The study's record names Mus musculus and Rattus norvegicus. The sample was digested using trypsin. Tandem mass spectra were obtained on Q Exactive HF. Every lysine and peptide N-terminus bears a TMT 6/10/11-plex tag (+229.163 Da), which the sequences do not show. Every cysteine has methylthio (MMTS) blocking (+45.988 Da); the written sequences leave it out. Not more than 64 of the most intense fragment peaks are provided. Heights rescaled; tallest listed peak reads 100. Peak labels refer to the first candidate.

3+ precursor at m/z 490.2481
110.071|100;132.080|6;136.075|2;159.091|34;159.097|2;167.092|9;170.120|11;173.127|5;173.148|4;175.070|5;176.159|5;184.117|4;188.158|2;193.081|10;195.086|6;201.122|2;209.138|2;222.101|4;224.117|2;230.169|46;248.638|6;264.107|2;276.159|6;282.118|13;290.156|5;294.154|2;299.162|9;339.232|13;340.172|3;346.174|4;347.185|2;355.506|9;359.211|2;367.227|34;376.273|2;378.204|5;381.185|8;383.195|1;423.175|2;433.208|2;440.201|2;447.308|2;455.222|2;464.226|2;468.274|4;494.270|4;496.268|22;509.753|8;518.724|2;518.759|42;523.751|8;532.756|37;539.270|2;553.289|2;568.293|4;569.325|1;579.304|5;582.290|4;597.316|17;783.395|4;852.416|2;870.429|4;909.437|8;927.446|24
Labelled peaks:
193.081  y2
367.227  b1
184.117  b1(2+)
496.268  b2
248.638  b2(2+)
597.316  b3
299.162  b3(2+)
783.395  b4
870.429  b5
927.446  b6
464.226  b6(2+)
532.756  b7(2+)
582.290  b8(2+)
175.070  y2-H2O
579.304  b3-H2O
290.156  b3-H2O(2+)
383.195  b4-H2O(2+)
852.416  b5-H2O
909.437  b6-H2O
455.222  b6-H2O(2+)
523.751  b7-H2O(2+)
339.232  a1
468.274  a2
569.325  a3
167.092  int(GH-CO)
173.127  int(IS-CO)
195.086  int(GH)
201.122  int(IS)
264.107  int(SGH-H2O)
282.118  int(SGH)
294.154  int(GHV)
381.185  int(SGHV)
110.071  immonium H
159.091  immonium W
230.169  tag ion
Assignment: HETWSGHVISS - firm
Modified residues: only the fixed ones; Formula: C62[13C]4H98N17[15N]O20; Theoretical neutral mass: 1467.7309 Da; Share of listed intensity explained: 76%; Backbone bonds with an ion: 9 of 10; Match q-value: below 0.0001; Protein match: Calcium-regulated heat stable protein 1 (Carhsp1, Q9WU49); Organism: Rattus norvegicus